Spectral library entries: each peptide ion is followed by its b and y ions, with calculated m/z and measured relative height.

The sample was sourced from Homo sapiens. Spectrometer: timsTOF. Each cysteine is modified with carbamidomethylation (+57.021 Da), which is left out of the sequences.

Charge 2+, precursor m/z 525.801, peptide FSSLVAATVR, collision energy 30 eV
235.108	9	b2
274.187	4	y2
322.140	25	b3
375.235	4	y3
435.224	13	b4
446.272	23	y4
517.309	100	y5
534.292	11	b5
605.329	5	b6
616.378	76	y6
729.462	36	y7
816.494	63	y8
903.526	35	y9

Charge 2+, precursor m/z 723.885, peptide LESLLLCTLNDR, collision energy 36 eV
243.134	32	b2
330.166	20	b3
404.189	12	y3
443.250	42	b4
517.273	43	y4
556.334	22	b5
618.321	53	y5
669.418	26	b6
778.351	100	y6
829.449	19	b7
891.435	88	y7
1004.519	18	y8
1117.603	14	y9
1204.635	23	y10
1333.678	16	y11

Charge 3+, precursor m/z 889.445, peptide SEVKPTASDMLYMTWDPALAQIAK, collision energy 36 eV
217.082	28	b2
316.150	35	b3
331.234	16	y3
406.255	29	y8++
444.245	19	b4
458.225	31	b9++
459.293	24	y4
463.769	40	y9++
523.745	46	b10++
530.330	35	y5
541.298	11	b5
556.809	49	y10++
580.287	72	b11++
607.332	41	y11++
642.346	25	b6
643.414	12	y6
661.818	60	b12++
672.853	37	y12++
713.383	21	b7
714.451	13	y7
727.339	39	b13++
754.384	30	y13++
777.863	26	b14++
800.415	24	b8
811.504	81	y8
870.902	30	b15++
915.442	22	b9
926.531	100	y9
928.416	79	b16++
933.960	27	y16++
1012.461	30	b18++
1046.482	18	b10
1069.003	37	b19++
1104.521	19	b20++
1112.045	27	y20++
1112.610	38	y10
1159.566	15	b11
1213.658	37	y11
1225.093	19	b22++
1225.627	35	y22++
1322.630	18	b12
1344.698	37	y12
1453.670	22	b13
1507.761	13	y13
1554.718	9	b14

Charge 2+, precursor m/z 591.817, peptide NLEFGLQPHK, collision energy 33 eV
228.134	56	b2
284.172	25	y2
357.177	14	b3
381.224	36	y3
509.283	17	y4
561.267	19	b5
622.367	15	y5
679.389	85	y6
802.409	30	b7
826.457	100	y7
955.500	55	y8
1068.584	19	y9

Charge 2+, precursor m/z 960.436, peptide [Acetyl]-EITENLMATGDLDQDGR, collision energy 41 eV
232.140	28	y2
285.145	37	b2
347.167	27	y3
386.192	19	b3
475.226	20	y4
515.235	34	b4
590.253	58	y5
629.278	40	b5
703.337	30	y6
742.362	70	b6
818.364	12	y7
873.402	83	b7
875.385	49	y8
944.439	11	b8
976.433	100	y9
1045.487	74	b9
1047.470	40	y10
1178.511	30	y11
1217.535	19	b11
1291.595	25	y12
1405.638	28	y13
1534.680	19	y14
1635.728	14	y15

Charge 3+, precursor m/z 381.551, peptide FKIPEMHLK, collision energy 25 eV
264.652	67	y4++
276.171	46	b2
373.699	66	b6++
377.699	91	y6++
389.255	100	b3
397.256	21	y3
434.241	66	y7++
528.296	22	y4
615.350	50	b5
657.339	97	y5
754.392	45	y6

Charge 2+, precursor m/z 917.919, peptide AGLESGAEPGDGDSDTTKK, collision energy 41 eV
371.193	62	b4
458.225	91	b5
477.303	58	y4
515.246	100	b6
586.283	53	b7
592.330	78	y5
715.326	42	b8
851.411	87	y8
984.427	34	b11
1023.459	35	y10
1120.512	43	y11
1320.591	78	y13
1358.534	65	b15
1459.582	34	b16

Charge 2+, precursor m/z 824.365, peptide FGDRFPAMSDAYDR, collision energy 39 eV
290.146	60	y2
476.225	80	b4
524.246	49	y4
623.294	49	b5
639.273	44	y5
726.305	62	y6
857.346	31	y7
1025.436	38	y9
1124.483	100	b10
1172.504	24	y10
1328.605	18	y11
1473.610	50	b13

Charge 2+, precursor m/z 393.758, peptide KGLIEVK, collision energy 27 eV
246.181	23	y2
299.208	28	b3
375.224	46	y3
412.292	69	b4
488.308	17	y4
541.334	100	b5
601.392	41	y5
640.403	26	b6
658.413	62	y6